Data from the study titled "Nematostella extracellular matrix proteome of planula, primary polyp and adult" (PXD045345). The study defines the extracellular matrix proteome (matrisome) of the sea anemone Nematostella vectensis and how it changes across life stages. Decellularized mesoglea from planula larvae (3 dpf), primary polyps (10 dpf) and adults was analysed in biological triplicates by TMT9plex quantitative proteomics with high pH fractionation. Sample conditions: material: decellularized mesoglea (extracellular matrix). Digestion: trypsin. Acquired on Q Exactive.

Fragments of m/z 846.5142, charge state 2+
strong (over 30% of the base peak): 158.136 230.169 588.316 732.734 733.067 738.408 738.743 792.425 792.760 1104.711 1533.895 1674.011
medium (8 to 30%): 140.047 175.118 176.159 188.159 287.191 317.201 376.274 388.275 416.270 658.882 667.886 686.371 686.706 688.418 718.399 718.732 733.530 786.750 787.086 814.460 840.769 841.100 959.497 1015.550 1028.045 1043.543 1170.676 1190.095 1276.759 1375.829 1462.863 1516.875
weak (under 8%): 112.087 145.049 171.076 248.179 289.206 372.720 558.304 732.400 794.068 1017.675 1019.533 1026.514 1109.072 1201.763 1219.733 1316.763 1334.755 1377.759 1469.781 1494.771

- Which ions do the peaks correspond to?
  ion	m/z
y1 +K[TMT6plex]	376.274
y2 +K[TMT6plex]	733.530
y5 +GNI	1017.675
y6 +S	1104.711
y7 +D	1219.733
y8 +G	1276.759
y9 +V	1375.829
y9++	688.418
b1 +[TMT6plex]-S	317.201
b2 +V	416.270
b4 +GD	588.316
b8	959.497
b9 +K[TMT6plex]	1316.763
b9++	658.882
a1	289.206
a2	388.275
tag ion	230.169

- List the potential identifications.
  [TMT6plex]-SVGDSGNIK[TMT6plex]K[TMT6plex]
Posterior probability: 0.99

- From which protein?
  VWFA domain-containing protein (NEMVEDRAFT_v1g207953, A7S7E3), residues 4359 to 4368.

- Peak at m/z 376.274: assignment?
  Ion: y1. m/z: 376.274. Corresponds to the last residue (K), charge 1+.

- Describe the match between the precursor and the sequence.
  The calculated value is m/z 846.5166, and the resulting error is -2.8 ppm.

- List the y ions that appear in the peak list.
  y1, y2, y5, y6, y7, y8 and y9.